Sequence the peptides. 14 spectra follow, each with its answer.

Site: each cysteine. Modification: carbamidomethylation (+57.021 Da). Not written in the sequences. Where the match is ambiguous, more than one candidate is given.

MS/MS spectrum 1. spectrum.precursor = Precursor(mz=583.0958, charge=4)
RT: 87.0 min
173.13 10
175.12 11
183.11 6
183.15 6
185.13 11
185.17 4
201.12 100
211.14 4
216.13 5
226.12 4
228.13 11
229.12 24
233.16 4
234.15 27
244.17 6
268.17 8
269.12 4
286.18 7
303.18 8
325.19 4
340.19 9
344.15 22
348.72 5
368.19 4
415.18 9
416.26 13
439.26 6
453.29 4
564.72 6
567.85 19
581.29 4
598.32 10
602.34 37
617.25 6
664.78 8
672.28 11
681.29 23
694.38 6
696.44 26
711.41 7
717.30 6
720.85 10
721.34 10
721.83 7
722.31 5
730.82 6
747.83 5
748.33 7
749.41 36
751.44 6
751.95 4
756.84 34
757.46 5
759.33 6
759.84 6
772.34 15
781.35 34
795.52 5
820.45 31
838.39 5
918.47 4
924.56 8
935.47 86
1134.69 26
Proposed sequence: LNVAAELVQGTVPLEVPQVKPK - probable, 90%
Modifications: none
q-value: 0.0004
Observed mass: 2328.354 Da
Peak annotations: b2+ (228.13), y2+ (244.17), y6++ (348.72), y10++ (567.85), b6-NH3+ (581.29), b6+ (598.32), b7-NH3+ (694.38), y6+ (696.44), b7+ (711.41), y14-H2O++ (751.44), y7+ (795.52), y8+ (924.56), y10+ (1134.69)

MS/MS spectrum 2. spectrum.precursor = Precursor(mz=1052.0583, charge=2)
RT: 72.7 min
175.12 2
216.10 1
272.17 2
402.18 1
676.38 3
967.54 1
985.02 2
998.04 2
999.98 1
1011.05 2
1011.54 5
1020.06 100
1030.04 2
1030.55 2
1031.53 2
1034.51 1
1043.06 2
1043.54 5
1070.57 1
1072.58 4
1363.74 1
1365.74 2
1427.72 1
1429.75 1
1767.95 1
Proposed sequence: NTLTNIAM(+15.99)RPGLEGYALPR - probable, 90%
Modifications: oxidation on M8
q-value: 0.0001
Observed mass: 2102.102 Da
Peak annotations: y1+ (175.12), b2+ (216.10), y2+ (272.17), y6+ (676.38), b9-CH4SO+ (967.54), precursor-CH4SO++ (1020.06), b9+ (1031.53), precursor-H2O++ (1043.06), precursor-NH3++ (1043.54), y10+ (1072.58), b13-CH4SO+ (1363.74), b17-CH4SO+ (1767.95)

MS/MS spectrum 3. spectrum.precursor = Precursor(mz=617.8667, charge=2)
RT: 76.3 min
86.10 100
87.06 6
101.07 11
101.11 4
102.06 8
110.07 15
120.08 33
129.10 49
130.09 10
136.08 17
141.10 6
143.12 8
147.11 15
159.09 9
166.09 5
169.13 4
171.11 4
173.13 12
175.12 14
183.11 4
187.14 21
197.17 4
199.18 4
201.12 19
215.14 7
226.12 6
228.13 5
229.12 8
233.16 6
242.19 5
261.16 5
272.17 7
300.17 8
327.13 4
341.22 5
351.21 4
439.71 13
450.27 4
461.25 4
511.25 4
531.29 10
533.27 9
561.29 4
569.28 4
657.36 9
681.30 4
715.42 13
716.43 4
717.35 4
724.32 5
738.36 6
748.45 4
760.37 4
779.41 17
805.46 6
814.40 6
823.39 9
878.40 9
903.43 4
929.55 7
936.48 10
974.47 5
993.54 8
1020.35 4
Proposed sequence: KLTLPLFGAM(+15.99)K - probable, 90%
Modifications: oxidation on M10
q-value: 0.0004
Observed mass: 1233.719 Da
Peak annotations: immonium L/I (86.10), a1+ (101.11), immonium F (120.08), y1-H2O+ (129.10), y1-NH3+ (130.09), y1+ (147.11), b2+ (242.19), y5+ (569.28), y7-CH4SO+ (715.42), y7+ (779.41), y9-CH4SO+ (929.55), y9+ (993.54)

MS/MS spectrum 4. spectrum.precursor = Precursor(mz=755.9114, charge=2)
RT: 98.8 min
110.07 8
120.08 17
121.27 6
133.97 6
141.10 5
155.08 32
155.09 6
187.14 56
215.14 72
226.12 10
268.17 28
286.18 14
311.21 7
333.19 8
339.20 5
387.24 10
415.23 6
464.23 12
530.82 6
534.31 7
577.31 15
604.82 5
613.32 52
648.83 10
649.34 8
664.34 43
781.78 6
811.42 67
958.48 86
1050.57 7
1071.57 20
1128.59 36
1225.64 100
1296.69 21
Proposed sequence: TLAPGLFFSLMASR - confident, 99%
Modifications: none
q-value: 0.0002
Observed mass: 1509.808 Da
Peak annotations: immonium F (120.08), internal PG (155.08), a2+ (187.14), b2+ (215.14), internal APG (226.12), b3-H2O+ (268.17), b3+ (286.18), y3+ (333.19), internal LAPG (339.20), internal PGLF (415.23), y4+ (464.23), y5+ (577.31), y11-NH3++ (604.82), y11++ (613.32), y12++ (648.83), y6+ (664.34), y7+ (811.42), y8+ (958.48), y9+ (1071.57), y10+ (1128.59), y11+ (1225.64), y12+ (1296.69)

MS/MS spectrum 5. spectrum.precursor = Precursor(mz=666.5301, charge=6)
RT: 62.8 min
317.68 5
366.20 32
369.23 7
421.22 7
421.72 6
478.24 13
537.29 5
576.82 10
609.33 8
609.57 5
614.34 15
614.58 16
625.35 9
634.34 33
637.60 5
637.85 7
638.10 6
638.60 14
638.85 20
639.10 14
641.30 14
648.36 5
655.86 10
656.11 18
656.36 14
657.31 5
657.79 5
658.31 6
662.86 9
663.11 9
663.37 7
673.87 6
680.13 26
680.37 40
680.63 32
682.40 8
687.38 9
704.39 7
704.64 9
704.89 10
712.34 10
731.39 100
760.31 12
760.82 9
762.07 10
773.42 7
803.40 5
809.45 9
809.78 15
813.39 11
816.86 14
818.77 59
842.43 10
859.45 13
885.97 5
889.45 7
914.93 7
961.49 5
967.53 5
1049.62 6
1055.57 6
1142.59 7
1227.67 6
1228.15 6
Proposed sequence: GLLVDRPSETKTEEQGIPRPLHPPPPPPVQPPQHPR - probable, 90%
Modifications: none
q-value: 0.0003
Observed mass: 3993.137 Da
Peak annotations: y5++ (317.68), y6++ (366.20), y7-NH3++ (421.72), y4+ (537.29), y10++ (576.82), y11++ (625.35), y5+ (634.34), y12++ (673.87), y6+ (731.39), b22+++ (818.77), b15++ (842.43), y7+ (859.45), b9+ (967.53), y9+ (1055.57), b22++ (1227.67)

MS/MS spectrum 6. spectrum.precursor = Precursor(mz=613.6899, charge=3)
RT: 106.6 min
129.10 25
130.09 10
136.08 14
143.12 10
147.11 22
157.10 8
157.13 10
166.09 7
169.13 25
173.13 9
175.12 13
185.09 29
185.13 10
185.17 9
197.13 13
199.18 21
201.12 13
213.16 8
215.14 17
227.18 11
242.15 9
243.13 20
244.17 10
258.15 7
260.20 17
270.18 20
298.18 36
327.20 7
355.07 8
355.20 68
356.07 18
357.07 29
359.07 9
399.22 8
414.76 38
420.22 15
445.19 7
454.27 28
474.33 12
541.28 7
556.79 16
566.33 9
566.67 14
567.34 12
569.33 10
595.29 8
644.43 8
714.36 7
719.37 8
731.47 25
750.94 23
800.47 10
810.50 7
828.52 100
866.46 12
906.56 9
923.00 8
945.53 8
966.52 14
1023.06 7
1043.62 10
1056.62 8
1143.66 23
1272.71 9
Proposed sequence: (+42.01)-AALGVLESDLPSAVTLLK - confident, 99%
Modifications: acetylation on the N-terminus
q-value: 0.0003
Observed mass: 1838.048 Da
Peak annotations: y1-H2O+ (129.10), y1-NH3+ (130.09), y1+ (147.11), a2+ (157.10), internal AL-CO (157.13), internal VT-CO (173.13), b2+ (185.09), internal AL (185.13), internal VL-CO (185.17), internal TL-H2O (197.13), internal LL-CO (199.18), internal VT (201.12), internal VL (213.16), internal TL (215.14), internal LL (227.18), internal ALG (242.15), internal LE (243.13), internal SAV (258.15), y2+ (260.20), a3+ (270.18), b3+ (298.18), a4+ (327.20), b4+ (355.20), internal GVLE (399.22), y8++ (414.76), internal LESD (445.19), b5+ (454.27), y4+ (474.33), b6+ (567.34), internal PSAVTL (569.33), y6+ (644.43), y7+ (731.47), y8-H2O+ (810.50), y8+ (828.52), y10+ (1056.62), y11+ (1143.66), y12+ (1272.71)

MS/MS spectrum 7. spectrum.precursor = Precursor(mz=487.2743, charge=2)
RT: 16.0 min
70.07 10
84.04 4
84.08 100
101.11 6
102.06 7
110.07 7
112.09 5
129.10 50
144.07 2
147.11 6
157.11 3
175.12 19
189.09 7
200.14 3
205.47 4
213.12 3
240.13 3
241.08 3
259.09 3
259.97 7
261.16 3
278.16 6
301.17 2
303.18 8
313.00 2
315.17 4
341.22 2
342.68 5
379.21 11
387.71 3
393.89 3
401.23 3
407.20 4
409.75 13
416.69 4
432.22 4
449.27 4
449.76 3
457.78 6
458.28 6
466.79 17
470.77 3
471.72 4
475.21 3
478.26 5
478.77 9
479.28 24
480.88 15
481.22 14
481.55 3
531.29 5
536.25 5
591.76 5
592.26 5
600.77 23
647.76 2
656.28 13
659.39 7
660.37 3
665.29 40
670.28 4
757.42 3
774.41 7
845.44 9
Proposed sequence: KADKVEQR - probable, 90%
Modifications: none
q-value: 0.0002
Observed mass: 972.534 Da
Peak annotations: immonium E-H2O (84.04), immonium K-NH3 (84.08), a1+ (101.11), immonium E (102.06), immonium R-NH3 (112.09), y1-H2O+ (157.11), y1+ (175.12), b2+ (200.14), y2+ (303.18), b3+ (315.17), y6++ (387.71), y3+ (432.22), y4+ (531.29), y5+ (659.39), y6+ (774.41), y7+ (845.44)

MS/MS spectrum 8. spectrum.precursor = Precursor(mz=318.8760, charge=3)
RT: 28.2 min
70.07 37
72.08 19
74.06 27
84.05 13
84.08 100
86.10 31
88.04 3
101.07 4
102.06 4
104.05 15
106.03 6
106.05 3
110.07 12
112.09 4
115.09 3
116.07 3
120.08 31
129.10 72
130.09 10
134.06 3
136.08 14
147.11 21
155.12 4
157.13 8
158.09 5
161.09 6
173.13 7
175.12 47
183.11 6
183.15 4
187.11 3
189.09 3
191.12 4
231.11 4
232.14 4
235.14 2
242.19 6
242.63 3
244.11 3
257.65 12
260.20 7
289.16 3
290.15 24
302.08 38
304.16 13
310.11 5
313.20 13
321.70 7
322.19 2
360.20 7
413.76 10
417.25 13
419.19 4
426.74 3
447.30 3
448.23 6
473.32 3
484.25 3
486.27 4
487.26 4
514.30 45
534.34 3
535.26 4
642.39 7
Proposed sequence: KALKPIER - confident, 99%
Modifications: none
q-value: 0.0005
Observed mass: 953.606 Da
Peak annotations: immonium P (70.07), immonium E-H2O (84.05), immonium K-NH3 (84.08), immonium L/I (86.10), immonium E (102.06), immonium R-NH3 (112.09), y1-NH3+ (158.09), y1+ (175.12), b2-NH3+ (183.11), y4++ (257.65), y2+ (304.16), precursor-NH3+++ (313.20), y5++ (321.70), y7++ (413.76), y3+ (417.25), y4+ (514.30), y5+ (642.39)

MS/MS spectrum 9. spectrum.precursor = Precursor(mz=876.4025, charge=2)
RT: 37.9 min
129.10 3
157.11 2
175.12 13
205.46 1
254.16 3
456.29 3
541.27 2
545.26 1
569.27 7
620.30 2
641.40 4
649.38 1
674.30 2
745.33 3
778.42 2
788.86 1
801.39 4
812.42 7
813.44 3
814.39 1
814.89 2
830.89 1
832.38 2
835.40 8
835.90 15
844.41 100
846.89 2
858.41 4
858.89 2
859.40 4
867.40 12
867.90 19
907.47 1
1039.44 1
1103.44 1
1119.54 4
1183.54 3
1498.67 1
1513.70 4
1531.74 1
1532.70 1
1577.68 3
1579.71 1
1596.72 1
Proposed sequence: RPAEDM(+15.99)EEEQAFKR - probable, 90%
Modifications: oxidation on M6
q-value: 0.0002
Observed mass: 1750.790 Da
Peak annotations: y1-H2O+ (157.11), y1+ (175.12), b2+ (254.16), a5+ (541.27), b5+ (569.27), y5+ (649.38), y6+ (778.42), precursor-CH4SO++ (844.41), precursor-H2O++ (867.40), precursor-NH3++ (867.90), y7+ (907.47), b9-CH4SO+ (1039.44), b9+ (1103.44), y9-CH4SO+ (1119.54), y9+ (1183.54), b13-CH4SO+ (1513.70), b13+ (1577.68)

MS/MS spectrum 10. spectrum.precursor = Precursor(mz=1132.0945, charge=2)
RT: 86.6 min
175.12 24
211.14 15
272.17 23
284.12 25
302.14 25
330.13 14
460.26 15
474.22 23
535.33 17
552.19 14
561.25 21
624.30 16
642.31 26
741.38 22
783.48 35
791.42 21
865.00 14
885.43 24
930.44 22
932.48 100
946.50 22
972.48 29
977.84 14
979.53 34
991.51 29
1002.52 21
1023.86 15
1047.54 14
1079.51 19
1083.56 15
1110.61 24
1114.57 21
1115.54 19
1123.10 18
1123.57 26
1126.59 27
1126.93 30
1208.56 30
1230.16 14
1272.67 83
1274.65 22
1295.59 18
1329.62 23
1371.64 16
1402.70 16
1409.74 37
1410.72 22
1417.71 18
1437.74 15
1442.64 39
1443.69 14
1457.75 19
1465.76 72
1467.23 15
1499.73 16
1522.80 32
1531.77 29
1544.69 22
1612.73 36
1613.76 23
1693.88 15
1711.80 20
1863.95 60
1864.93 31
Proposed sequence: EAELQAVLHPEFHIQFLGGK - probable, 90%
Modifications: none
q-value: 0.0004
Observed mass: 2262.174 Da
Peak annotations: a3+ (302.14), b3+ (330.13), b6-H2O+ (624.30), b6+ (642.31), b7+ (741.38), b9+ (991.51), precursor-H2O++ (1123.10), y11+ (1272.67), y12+ (1409.74)

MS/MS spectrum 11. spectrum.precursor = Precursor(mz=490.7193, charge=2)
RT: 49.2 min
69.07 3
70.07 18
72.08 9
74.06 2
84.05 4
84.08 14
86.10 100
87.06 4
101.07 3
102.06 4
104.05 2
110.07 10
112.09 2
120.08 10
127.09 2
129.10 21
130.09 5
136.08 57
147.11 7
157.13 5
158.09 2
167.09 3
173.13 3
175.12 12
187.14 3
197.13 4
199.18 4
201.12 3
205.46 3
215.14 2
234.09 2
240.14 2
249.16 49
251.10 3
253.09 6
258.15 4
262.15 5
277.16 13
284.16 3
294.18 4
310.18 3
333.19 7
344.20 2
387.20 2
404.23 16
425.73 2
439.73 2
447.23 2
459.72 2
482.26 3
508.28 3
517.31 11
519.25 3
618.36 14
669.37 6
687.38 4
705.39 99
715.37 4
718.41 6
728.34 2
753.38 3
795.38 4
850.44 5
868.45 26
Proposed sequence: DHWTMYK - probable, 85%
Modifications: none
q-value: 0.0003
Observed mass: 979.424 Da
Peak annotations: immonium T (74.06), immonium K-NH3 (84.08), immonium M (104.05), immonium H (110.07), y1-H2O+ (129.10), y1-NH3+ (130.09), immonium Y (136.08), y1+ (147.11), b2+ (253.09), y2+ (310.18), y5+ (728.34)

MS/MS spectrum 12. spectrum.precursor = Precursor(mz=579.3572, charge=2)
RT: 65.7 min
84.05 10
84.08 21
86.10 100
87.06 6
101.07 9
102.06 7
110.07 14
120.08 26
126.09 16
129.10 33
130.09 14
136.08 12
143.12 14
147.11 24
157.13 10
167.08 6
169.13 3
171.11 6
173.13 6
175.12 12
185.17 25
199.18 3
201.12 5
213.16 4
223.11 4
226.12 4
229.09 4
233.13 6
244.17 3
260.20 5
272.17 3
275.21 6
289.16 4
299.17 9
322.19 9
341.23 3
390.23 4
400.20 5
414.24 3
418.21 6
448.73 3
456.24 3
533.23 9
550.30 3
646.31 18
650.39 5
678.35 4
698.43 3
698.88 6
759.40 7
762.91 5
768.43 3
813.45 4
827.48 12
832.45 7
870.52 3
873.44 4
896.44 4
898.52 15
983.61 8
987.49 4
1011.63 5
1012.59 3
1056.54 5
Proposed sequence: IARPFIEALK - confident, 99%
Modifications: none
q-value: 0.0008
Observed mass: 1156.700 Da
Peak annotations: immonium E-H2O (84.05), immonium K-NH3 (84.08), immonium L/I (86.10), immonium E (102.06), immonium F (120.08), y1-H2O+ (129.10), y1-NH3+ (130.09), y1+ (147.11), a2+ (157.13), y2+ (260.20), b3+ (341.23), b7++ (414.24), b7+ (827.48), a8+ (870.52), b8+ (898.52)

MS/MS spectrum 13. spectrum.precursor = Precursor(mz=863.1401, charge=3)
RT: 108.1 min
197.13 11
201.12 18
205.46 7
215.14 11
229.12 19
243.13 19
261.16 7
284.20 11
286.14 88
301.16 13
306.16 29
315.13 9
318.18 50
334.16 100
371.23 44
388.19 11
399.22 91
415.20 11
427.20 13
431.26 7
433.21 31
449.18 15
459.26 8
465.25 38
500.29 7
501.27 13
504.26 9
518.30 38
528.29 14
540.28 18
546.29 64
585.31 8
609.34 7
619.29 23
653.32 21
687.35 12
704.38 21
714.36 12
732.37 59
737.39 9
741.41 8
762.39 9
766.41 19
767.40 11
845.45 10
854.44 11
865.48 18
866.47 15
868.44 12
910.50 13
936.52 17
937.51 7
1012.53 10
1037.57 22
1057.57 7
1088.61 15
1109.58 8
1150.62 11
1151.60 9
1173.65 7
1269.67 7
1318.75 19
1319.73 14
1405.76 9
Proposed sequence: ELLEPM(+15.99)LAVGLSPALTAVLYDLSR - probable, 90%
Modifications: oxidation on M6
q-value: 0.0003
Observed mass: 2586.398 Da
Peak annotations: a2+ (215.14), b2+ (243.13), y5+ (653.32), y6+ (766.41), y7+ (865.48), y8+ (936.52), b9+ (1012.53), y9+ (1037.57), b12+ (1269.67), y12+ (1318.75), y13+ (1405.76)

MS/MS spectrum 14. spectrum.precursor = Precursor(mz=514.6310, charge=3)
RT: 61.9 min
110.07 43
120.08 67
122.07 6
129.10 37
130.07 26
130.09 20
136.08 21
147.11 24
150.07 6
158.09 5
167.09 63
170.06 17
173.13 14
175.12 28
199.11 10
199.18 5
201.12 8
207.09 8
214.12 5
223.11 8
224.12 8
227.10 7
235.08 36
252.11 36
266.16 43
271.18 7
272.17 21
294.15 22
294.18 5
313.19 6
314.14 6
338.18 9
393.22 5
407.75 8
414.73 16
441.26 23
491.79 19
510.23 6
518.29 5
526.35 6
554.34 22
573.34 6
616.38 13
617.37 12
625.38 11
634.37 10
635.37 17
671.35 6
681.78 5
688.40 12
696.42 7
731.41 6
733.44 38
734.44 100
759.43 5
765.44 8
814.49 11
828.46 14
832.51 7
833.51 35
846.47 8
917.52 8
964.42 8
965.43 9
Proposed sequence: RGLNIAASAAVQAATK - confident, 99%
Modifications: none
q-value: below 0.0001
Observed mass: 1540.871 Da
Peak annotations: y1-H2O+ (129.10), y1-NH3+ (130.09), y1+ (147.11), b6++ (313.19), y9-H2O++ (414.73), b4+ (441.26), y5+ (518.29), a5+ (526.35), b5+ (554.34), y6+ (617.37), b6+ (625.38), y7+ (688.40), b7+ (696.42), y8+ (759.43), b8-H2O+ (765.44), y9-H2O+ (828.46), y9+ (846.47), y10+ (917.52)

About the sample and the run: The origin of the sample is Homo sapiens. The sample: material: cells; extract: anti-Flag immunoprecipitation. The proteins were cleaved with trypsin. Mass spectrometer Q Exactive HF, fragmentation HCD.